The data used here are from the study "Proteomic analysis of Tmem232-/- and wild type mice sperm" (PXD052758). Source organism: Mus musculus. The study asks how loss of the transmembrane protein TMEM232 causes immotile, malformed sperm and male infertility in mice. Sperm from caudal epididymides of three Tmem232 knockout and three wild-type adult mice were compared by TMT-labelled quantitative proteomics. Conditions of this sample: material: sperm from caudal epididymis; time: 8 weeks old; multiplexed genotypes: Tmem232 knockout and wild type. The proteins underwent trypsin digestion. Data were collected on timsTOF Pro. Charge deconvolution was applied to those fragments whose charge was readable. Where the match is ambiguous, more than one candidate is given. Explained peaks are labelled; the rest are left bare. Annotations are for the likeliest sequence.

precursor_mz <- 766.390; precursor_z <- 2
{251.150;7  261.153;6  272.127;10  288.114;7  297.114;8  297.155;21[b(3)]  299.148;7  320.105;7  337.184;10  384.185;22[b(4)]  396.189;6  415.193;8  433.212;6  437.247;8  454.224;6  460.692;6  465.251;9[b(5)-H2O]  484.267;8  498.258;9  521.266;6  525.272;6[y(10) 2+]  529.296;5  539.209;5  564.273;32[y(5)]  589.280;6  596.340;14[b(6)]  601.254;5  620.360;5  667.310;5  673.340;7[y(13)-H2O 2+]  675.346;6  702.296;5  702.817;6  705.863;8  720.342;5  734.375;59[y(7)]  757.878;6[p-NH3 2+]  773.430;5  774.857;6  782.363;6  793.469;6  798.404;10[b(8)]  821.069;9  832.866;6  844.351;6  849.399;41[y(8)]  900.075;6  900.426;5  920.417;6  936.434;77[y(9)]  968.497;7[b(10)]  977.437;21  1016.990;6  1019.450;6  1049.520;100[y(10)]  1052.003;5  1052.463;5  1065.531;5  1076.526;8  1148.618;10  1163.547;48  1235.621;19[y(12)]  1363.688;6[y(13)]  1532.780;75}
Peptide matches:
- PAQSVLSDGISQSSR, 99%
PTMs: none; Theoretical neutral mass: 1530.7638 Da; Matched intensity: 50%; Cleavages seen: 8 of 14; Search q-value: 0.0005; Protein: Dynein axonemal heavy chain 8 (Dnah8, Q91XQ0); Protein positions: 119-133; Organism: Mus musculus; Precursor neutral mass: 1530.765 Da